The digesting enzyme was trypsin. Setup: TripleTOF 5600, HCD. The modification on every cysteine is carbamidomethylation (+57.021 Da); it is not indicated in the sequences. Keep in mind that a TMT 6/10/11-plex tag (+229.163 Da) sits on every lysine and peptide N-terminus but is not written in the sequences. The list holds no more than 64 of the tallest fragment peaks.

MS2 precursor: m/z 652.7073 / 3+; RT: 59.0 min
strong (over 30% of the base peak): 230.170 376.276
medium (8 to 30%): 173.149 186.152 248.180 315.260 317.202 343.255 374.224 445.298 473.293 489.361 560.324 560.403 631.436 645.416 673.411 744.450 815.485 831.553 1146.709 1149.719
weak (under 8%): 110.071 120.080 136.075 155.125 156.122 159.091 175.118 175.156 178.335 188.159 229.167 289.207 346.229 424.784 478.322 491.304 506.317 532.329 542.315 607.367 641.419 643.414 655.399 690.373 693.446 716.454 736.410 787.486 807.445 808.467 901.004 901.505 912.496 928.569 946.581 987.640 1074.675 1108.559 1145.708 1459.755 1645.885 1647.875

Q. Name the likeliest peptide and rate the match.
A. LYTEAWDKDK, 99%

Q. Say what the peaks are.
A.
| m/z | ion |
|---|---|
| 136.075 | Imm-Y |
| 159.091 | Imm-W |
| 230.170 | whole tag |
| 315.260 | a1 |
| 343.255 | b1 |
| 376.276 | y1 |
| 424.784 | y3++ |
| 473.293 | y2-H2O |
| 478.322 | a2 |
| 491.304 | y2 |
| 506.317 | b2 |
| 607.367 | b3 |
| 736.410 | b4 |
| 807.445 | b5 |
| 1108.559 | b7 |

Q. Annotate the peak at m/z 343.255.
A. The peak at m/z 343.255 belongs to b1, i.e. the first residue (L), charge 1+.

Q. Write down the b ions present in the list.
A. b1, b2, b3, b4, b5 and b7.

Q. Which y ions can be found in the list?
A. y1, y2 and y3.